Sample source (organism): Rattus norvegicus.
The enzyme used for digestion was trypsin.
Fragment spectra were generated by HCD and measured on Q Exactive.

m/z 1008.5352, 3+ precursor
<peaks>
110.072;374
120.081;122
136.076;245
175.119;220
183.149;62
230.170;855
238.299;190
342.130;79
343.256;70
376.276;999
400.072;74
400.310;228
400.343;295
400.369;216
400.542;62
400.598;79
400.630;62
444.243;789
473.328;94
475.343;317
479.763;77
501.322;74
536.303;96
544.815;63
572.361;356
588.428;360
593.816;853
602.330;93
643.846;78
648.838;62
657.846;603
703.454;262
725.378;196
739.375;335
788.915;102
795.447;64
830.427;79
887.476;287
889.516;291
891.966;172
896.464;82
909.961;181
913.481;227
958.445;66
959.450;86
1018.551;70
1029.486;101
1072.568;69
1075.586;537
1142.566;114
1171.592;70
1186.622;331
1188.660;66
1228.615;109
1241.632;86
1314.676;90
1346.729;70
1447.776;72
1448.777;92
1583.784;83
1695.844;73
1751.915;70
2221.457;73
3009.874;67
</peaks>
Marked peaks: 376.276: y1 +K[TMT6plex], 475.343: y2 +V, 588.428: y3 +L, 703.454: y4 +D, 889.516: y6 +GE, 1018.551: y7 +E, 1075.586: y8 +G, 1188.660: y9 +I, 1346.729: y11 +GT, 1447.776: y12 +T, 887.476: b6, 444.243: b6^2, 479.763: b7^2 +A, 536.303: b8^2 +I, 1186.622: b9 +D, 593.816: b9^2, 1314.676: b10 +Q, 657.846: b10^2, 739.375: b11^2 +Y, 788.915: b12^2 +V, 648.838: b10-18^2, 830.427: b13-18^2, 909.961: b15-17^2, 136.076: imm. Y, 230.170: intact tag, 1448.777: y12 iso1
Possible peptides:
- [TMT6plex]-RAEVSN[Deamidated]AIDQYVTGTIGEGEDLVK[TMT6plex] [0.95]
Matched intensity: 63% | Bonds covered: 16 of 23 | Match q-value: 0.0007 | Protein match: Bifunctional purine biosynthesis protein ATIC (Atic, O35567) | Location: 484-507 | Residues whose order the peaks leave open: R1-N6, G14-T15, G19-E20